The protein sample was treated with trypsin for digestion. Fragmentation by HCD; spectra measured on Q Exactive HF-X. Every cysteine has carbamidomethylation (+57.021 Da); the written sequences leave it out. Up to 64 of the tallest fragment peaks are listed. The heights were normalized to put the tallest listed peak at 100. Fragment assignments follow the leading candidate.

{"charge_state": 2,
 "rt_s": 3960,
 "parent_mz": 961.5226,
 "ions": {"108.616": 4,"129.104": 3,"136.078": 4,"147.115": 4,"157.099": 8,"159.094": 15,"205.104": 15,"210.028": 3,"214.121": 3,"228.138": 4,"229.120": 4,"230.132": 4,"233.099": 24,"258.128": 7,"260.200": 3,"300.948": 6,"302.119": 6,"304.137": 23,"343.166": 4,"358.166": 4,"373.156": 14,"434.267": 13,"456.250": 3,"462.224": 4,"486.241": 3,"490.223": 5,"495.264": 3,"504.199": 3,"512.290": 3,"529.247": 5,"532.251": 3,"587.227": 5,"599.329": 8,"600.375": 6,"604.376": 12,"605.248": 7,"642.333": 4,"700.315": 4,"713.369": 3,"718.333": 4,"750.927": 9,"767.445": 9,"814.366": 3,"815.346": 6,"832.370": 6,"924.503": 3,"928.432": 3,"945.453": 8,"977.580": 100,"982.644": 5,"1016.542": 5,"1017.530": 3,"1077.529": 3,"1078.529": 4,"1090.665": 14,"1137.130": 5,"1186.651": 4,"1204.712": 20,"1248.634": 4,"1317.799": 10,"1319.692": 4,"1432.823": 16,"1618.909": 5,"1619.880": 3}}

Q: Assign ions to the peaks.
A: 147.12: y1 +K | 260.20: y2 +L | 434.27: y4 +SS | 604.38: y6 +GI | 767.45: y7 +Y | 977.58: y9 +PL | 1090.67: y10 +I | 1204.71: y11 +N | 1317.80: y12 +L | 1432.82: y13 +D | 1618.91: y14 +W | 233.10: b2 +TM | 304.14: b3 +A | 490.22: b4 +W | 605.25: b5 +D | 718.33: b6 +L | 832.37: b7 +N | 129.10: y1-H2O | 814.37: b7-H2O | 815.35: b7-NH3 | 928.43: b8-NH3 | 205.10: a2 | 462.22: a4 | 228.14: internal LN | 229.12: internal DL | 230.13: internal AW-CO | 258.13: internal AW | 302.12: internal WD | 343.17: internal DLN | 373.16: internal AWD | 456.25: internal DLNI | 486.24: internal AWDL | 504.20: internal MAWD | 529.25: internal WDLN | 136.08: imm Y | 159.09: imm W

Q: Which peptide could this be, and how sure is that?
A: {"TMAWDLNIPLYGISSLK": "99%"}

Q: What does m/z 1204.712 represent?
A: The ion y11 accounts for m/z 1204.712: the last 11 residues (NIPLYGISSLK), charge 1+.

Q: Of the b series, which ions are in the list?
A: b2, b3, b4, b5, b6 and b7.